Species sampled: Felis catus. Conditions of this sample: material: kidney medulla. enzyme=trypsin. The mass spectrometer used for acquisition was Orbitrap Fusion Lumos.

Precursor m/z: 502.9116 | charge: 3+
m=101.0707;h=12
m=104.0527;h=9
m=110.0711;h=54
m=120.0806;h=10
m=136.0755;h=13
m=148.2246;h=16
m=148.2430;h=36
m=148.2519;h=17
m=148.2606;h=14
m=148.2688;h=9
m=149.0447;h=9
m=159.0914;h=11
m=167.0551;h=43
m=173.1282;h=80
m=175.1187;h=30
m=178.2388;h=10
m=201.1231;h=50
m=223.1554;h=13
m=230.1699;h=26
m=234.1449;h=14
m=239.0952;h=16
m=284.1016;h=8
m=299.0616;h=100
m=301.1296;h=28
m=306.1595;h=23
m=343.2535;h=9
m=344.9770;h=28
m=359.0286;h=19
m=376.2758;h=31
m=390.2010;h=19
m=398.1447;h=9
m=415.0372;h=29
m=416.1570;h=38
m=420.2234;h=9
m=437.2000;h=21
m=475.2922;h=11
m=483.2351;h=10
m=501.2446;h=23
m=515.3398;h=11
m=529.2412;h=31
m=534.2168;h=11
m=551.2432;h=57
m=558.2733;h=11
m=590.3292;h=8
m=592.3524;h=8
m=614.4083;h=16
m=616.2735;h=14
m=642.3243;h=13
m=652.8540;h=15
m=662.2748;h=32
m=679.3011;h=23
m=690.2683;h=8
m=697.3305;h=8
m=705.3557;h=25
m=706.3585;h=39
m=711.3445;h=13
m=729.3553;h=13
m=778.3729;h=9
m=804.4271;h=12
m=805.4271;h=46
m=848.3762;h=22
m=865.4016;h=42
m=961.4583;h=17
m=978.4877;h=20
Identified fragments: {"175.1187": "y1", "306.1595": "y2", "437.2000": "y3", "551.2432": "y4", "679.3011": "y5", "778.3729": "y6", "865.4016": "y7", "978.4877": "y8", "558.2733": "y9++", "529.2412": "b4", "642.3243": "b5", "729.3553": "b6", "534.2168": "y4-NH3", "662.2748": "y5-NH3", "848.3762": "y7-NH3", "961.4583": "y8-NH3", "711.3445": "b6-H2O", "201.1231": "a2", "501.2446": "a4", "416.1570": "internal DYH", "101.0707": "Imm-Q", "104.0527": "Imm-M", "110.0711": "Imm-H", "136.0755": "Imm-Y"}
Peptide matches:
1. LDYHISVQNMMR - 99%
PTMs: none; Precursor mass error: +0.7 ppm; Bond coverage: 9 of 11; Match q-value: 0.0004